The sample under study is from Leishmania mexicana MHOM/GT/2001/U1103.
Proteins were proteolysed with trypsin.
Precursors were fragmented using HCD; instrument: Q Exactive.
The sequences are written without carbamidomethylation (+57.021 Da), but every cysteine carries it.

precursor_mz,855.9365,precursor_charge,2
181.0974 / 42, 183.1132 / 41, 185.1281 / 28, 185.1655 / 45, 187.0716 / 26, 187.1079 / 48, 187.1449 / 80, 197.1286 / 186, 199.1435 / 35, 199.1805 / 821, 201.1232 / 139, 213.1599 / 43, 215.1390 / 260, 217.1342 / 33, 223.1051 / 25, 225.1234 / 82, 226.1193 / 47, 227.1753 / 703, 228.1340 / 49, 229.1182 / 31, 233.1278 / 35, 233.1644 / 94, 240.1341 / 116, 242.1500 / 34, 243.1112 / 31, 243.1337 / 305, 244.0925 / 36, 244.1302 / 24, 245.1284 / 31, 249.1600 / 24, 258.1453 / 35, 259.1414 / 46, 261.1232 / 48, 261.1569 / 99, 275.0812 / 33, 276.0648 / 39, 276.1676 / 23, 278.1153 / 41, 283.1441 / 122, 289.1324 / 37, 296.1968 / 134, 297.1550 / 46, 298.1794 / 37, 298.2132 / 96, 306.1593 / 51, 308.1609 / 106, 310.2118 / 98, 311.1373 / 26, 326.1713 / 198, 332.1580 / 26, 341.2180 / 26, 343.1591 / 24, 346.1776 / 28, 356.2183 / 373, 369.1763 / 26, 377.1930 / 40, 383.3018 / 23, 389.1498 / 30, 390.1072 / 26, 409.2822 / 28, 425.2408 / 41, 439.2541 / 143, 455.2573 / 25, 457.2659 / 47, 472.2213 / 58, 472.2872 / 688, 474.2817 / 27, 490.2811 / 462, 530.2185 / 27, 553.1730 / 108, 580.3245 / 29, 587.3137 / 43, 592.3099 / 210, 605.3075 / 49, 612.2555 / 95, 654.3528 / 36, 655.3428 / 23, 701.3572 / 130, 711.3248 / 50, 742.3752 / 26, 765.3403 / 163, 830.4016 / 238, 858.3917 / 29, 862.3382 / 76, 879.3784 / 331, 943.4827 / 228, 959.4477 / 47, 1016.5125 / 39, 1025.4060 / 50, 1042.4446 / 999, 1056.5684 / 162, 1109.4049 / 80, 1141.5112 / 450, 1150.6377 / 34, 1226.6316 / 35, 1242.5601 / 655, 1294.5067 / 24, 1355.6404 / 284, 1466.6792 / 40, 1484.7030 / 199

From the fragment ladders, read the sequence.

With m/z 855.9365 and charge 2+, the precursor has a neutral mass of 1709.858 Da.

From the C-terminus, the y series, with water plus one proton (19.018) as its origin:
y2 306.1593: +287.1415 = maybe M + R, or T + W; order not shown
y3 377.1930: +71.0337 = A
y4 490.2811: +113.0881 = L/I
y5 605.3075: +115.0264 = D
y6 765.3403: +160.0328 = C(+57.02)
y7 879.3784: +114.0381 = N
y8 1042.4446: +163.0662 = Y
y9 1141.5112: +99.0666 = V
y10 1242.5601: +101.0489 = T
y11 1355.6404: +113.0803 = L/I
Last y ion to MH+: 355.23 = a gap (residues unknown)

b series, N-terminal end first, starting from the mass of a proton (1.007):
b2 227.1753: +226.1680 = a gap consistent with L/I + L/I
b3 356.2183: +129.0430 = E

Sequence with mass gaps: [226.1680]ELTVYNCDLA[287.1415]. Read L as L or I.

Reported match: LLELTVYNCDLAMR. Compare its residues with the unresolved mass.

LL weighs 226.168, for the gap of 226.1680.
MR weighs 287.142, for the gap of 287.1415.
Total: 1709.848 Da calculated, 1709.858 Da from the precursor.

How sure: confident
What each peak is: 306.1593 y(2)+ +MR; 377.1930 y(3)+ +A; 490.2811 y(4)+ +L; 605.3075 y(5)+ +D; 765.3403 y(6)+ +C; 879.3784 y(7)+ +N; 1042.4446 y(8)+ +Y; 1141.5112 y(9)+ +V; 1242.5601 y(10)+ +T; 1355.6404 y(11)+ +L; 227.1753 b(2)+ +LL; 356.2183 b(3)+ +E; 289.1324 y(2)-NH3+; 1466.6792 y(12)-H2O+; 199.1805 a(2)+; 183.1132 int TV-H2O; 185.1281 int LA; 187.1449 int LT-CO; 197.1286 int LT-H2O; 201.1232 int TV; 215.1390 int LT; 225.1234 int LE-H2O; 229.1182 int DL; 243.1337 int LE; 275.0812 int NC; 276.0648 int CD; 278.1153 int YN; 389.1498 int CDL; 390.1072 int NCD; 457.2659 int LELT; 553.1730 int YNCD